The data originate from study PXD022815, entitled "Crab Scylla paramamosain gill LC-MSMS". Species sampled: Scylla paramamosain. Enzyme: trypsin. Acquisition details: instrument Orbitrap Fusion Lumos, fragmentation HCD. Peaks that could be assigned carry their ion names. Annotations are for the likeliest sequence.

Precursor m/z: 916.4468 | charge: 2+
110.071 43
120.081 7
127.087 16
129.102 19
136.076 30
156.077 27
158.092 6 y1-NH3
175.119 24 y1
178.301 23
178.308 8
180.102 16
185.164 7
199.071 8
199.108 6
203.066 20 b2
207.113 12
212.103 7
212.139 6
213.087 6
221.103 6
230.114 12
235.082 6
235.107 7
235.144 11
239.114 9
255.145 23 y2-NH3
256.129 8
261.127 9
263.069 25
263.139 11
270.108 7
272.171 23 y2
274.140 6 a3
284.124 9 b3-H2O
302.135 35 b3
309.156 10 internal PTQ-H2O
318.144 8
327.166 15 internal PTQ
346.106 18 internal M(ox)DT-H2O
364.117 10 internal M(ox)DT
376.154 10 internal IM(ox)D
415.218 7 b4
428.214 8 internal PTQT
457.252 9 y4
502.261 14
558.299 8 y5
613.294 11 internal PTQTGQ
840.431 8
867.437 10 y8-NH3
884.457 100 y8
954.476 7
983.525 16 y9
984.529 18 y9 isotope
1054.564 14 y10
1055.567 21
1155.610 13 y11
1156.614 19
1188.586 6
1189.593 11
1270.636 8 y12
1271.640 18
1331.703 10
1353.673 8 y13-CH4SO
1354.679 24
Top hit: SDVIM(ox)DTAVPTQTGQPR - 0.99
Modified residues: oxidation on M5 | Elemental formula: C75H126N22O29S | Calculated monoisotopic mass: 1830.8782 Da | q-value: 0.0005 | Species: Scylla paramamosain | Residues the ladder does not order: S1-D2, P10-Q12, G14-Q15